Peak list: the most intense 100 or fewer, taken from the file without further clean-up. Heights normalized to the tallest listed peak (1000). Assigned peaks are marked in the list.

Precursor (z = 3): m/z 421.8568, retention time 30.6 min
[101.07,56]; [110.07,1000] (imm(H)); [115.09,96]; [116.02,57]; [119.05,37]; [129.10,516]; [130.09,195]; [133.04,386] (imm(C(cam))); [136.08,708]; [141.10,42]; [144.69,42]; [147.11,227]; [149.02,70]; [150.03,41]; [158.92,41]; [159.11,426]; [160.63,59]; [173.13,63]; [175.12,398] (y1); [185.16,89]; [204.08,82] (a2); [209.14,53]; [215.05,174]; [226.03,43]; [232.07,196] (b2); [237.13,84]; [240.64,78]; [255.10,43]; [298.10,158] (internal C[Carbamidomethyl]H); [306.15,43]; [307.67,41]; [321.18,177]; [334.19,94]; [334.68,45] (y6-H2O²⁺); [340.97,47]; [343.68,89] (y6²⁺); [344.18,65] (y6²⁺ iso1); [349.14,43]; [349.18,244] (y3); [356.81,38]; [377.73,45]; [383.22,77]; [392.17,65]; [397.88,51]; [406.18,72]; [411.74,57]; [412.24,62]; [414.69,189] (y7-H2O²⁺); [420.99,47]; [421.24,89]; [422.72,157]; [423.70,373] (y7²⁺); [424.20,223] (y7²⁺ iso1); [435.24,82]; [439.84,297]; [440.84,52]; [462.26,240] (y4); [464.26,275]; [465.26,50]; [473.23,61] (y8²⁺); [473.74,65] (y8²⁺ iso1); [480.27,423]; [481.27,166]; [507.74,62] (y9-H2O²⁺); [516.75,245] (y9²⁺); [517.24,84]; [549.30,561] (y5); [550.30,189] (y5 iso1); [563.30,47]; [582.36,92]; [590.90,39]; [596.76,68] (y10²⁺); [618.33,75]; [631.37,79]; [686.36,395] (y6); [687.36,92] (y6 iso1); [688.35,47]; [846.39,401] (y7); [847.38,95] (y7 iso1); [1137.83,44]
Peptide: AC[Carbamidomethyl]SVC[Carbamidomethyl]HSLSSR
Confidence: secure
Share of listed intensity explained: 48%; Protein match: IQ domain-containing protein N (IQCN, Q9H0B3); Location: 1041-1051; Precursor neutral mass: 1262.549 Da

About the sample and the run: This one is from Homo sapiens. Recorded for this sample: material: ejaculated spermatozoa. Peptides were fragmented with HCD.